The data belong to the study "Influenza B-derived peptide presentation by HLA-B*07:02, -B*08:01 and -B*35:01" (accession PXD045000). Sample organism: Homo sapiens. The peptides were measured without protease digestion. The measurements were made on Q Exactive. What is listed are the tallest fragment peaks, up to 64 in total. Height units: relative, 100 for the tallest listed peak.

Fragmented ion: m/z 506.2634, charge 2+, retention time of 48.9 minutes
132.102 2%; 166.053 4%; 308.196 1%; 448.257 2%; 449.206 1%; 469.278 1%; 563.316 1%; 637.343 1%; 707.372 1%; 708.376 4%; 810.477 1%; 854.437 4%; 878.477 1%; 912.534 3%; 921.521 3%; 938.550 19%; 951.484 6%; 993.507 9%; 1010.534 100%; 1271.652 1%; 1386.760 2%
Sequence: SPAPPLPSVM(ox) (toss-up, 60%)
Neutral mass: 1010.512 Da
Ion assignments: [(166.053, "y1"), (449.206, "y4"), (563.316, "b6")]